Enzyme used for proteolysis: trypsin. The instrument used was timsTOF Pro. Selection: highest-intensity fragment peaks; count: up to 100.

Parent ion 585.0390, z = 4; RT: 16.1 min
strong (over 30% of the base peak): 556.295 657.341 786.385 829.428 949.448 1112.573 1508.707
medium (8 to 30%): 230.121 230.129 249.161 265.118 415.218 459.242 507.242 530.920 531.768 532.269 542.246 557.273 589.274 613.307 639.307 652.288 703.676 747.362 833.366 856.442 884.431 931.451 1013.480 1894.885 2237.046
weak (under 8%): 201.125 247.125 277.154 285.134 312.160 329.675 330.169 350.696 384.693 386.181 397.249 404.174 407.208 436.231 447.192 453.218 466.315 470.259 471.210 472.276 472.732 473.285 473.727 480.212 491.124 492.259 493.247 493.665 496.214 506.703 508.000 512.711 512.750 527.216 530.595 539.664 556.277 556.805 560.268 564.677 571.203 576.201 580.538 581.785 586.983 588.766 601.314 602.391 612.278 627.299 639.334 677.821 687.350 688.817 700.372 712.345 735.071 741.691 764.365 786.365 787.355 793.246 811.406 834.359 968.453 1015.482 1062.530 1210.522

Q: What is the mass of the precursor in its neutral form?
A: 2336.127 Da, which is the difference m/z − 1.00728 multiplied by 4.

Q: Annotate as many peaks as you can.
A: 459.24 y3 +HFR; 230.13 y3^2; 556.30 y4 +P; 657.34 y5 +T; 786.39 y6 +E; 949.45 y7 +Y; 1062.53 y8 +I; 531.77 y8^2; 613.31 y9^2 +Y; 677.82 y10^2 +E; 1508.71 y12 +PG; 1894.89 y15 +KEE; 703.68 y17^3 +TI; 560.27 y18^4 +E; 330.17 b3 +VET; 350.70 b6^2 +IKE; 829.43 b7 +E; 415.22 b7^2; 492.26 b9^2 +PG; 639.33 y5-18; 384.69 y6-18^2; 811.41 b7-18; 201.13 a2; 580.54 precursor-18^4; 277.15 internal YI; 285.13 internal HF; 472.28 internal ETIK; 507.24 internal IYET

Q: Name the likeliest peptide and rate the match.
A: VETIKEEPGEYIYETPHFR
Posterior probability: 0.99
Alternatives: nothing close